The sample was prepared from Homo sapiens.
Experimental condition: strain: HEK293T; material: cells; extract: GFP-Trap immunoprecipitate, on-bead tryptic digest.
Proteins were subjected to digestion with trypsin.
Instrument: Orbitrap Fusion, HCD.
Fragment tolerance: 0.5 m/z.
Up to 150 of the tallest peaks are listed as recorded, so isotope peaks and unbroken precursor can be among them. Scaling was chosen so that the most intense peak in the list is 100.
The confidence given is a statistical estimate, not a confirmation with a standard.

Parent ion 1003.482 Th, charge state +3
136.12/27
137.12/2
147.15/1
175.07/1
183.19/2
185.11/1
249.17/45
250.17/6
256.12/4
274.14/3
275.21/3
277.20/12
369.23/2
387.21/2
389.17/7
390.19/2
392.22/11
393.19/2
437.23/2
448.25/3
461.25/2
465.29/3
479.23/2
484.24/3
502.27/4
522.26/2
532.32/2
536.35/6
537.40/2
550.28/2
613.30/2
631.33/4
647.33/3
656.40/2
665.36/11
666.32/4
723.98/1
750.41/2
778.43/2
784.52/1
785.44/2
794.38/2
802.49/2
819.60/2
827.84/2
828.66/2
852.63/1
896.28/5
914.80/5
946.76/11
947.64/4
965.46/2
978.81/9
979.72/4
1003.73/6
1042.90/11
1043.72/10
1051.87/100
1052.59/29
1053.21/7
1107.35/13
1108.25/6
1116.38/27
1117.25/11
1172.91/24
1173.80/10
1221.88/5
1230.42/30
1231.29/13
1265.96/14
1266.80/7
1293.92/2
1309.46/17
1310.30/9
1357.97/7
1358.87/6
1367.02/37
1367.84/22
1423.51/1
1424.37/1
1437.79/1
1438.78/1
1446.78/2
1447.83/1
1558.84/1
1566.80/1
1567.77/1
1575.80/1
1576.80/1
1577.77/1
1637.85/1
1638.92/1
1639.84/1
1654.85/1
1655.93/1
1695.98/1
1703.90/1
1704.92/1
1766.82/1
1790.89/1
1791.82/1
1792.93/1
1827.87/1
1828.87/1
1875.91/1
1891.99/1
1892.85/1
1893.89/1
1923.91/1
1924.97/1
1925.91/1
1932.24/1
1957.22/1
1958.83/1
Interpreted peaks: y2 275.21, y3 465.29, y4 536.35, y6 802.49, y7 965.46, y12 1575.80, y14 1790.89, y15^2+ 946.76, y15^3+ 631.33, y17^2+ 1051.87, y18^2+ 1116.38, y20^2+ 1230.42, y21^2+ 1265.96, y22^2+ 1309.46, y23^2+ 1367.02, b2 277.20, b3 392.22, b4 479.23, b5 550.28, b7 778.43, y3-NH3 448.25, y6-NH3 785.44, y18-H2O^2+ 1107.35, b4-H2O 461.25, b5-H2O 532.32, a2 249.17, y5 or b6 665.36, y17-H2O^2+ or y17-NH3^2+ 1042.90, y19^2+ or b20^2+ 1172.91, Imm-Y 136.12, b3 isotope 393.19, y4 isotope 537.40, y12 isotope 1576.80, y14 isotope 1791.82
Candidate: YIDSADLEPITSQEEPVRYHEAW[+3.9949]QK, 90%
Molecular formula: C133H198N34O46 | Explained intensity: 62% | Bonds covered: 14 of 24 | Measured neutral mass: 3007.424 Da | Order not shown by the fragments: Y1-I2, D6-L7, P9-I10, S12-Q13, E14-R18, H20-E21, Q24-K25